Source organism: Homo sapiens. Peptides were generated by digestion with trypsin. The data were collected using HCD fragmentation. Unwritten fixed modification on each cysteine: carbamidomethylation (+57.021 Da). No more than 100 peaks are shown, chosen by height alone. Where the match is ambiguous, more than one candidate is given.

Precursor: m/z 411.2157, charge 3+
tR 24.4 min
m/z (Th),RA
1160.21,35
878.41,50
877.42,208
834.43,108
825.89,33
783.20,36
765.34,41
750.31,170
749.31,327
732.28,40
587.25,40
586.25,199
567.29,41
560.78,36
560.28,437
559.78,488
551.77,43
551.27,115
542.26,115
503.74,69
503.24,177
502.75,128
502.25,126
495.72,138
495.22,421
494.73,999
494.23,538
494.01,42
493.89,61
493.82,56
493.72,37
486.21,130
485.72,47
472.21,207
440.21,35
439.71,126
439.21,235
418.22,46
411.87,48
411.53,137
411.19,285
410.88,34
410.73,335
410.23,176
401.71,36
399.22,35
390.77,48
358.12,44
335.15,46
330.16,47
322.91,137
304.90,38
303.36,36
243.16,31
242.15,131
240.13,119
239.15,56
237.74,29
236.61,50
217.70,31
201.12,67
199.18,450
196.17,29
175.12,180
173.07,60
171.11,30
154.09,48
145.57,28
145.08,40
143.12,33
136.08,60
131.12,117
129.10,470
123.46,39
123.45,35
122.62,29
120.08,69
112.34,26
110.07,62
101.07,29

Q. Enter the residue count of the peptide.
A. It contains 9 residues.

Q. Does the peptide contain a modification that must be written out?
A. None to report.

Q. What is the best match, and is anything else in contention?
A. ILQKYNHCR
Confidence: very high, 99%

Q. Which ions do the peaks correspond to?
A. y7-NH3++ (494.73); y8++ (559.78); a2+ (199.18); y8++ 13C (560.28); y7-NH3++ 13C (495.22); y5+ (749.31); y6++ (439.21); y3+ (472.21); y4+ (586.25); y1+ (175.12); y7++ (503.24); y5+ 13C (750.31); y7-NH3++ 13C2 (495.72); int. LQ (242.15); y6++ 13C (439.71); y8-NH3++ (551.27); y7++ 13C (503.74); imm. H (110.07); imm. Y (136.08); y3++ (236.61); y2+ (335.15); y8-NH3++ 13C (551.77); y5-NH3+ (732.28); y4+ 13C (587.25); y8++ 13C2 (560.78); y6++ 13C2 (440.21); imm. Q (101.07)

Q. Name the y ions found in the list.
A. y1, y2, y3, y4, y5, y6, y7 and y8.

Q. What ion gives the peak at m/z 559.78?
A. Peak m/z 559.78 -> y8++: the last 8 residues (LQKYNHCR), charge 2+.

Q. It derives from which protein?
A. UTP--glucose-1-phosphate uridylyltransferase (UGP2, Q16851), residues 174 to 182.

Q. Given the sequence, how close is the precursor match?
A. The theoretical m/z is 411.2170, which gives an error of -3.2 ppm.